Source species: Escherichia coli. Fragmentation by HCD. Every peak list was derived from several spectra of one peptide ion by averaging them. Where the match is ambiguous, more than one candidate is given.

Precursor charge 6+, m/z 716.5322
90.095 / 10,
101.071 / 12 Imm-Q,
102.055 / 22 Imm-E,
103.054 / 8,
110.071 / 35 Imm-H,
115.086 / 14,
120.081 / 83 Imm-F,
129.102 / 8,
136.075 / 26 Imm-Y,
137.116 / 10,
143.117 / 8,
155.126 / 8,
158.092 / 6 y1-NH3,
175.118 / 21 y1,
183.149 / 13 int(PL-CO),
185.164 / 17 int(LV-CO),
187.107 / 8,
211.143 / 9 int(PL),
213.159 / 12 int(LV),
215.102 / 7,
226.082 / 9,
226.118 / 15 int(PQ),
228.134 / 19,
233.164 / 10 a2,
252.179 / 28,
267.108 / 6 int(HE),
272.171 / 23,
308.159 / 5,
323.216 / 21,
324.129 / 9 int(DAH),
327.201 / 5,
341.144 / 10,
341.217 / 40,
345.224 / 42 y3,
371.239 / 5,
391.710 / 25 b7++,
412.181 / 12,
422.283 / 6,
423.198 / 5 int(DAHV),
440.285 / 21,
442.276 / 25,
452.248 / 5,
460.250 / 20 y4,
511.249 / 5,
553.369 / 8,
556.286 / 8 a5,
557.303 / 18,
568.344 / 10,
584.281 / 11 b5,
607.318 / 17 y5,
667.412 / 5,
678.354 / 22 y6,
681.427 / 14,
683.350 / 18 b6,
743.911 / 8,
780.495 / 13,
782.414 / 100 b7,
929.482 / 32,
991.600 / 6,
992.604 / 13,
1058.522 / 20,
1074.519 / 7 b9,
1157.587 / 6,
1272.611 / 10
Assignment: LFDAHVVYEAENETPLLYIDRHLVHEVTSPQAFDGLR
P(correct): 90%
Not ruled out: none in contention
Modifications: none
Molecular formula: C195H293N51O59
Share of listed intensity explained: 54%
Protein's organism: Escherichia coli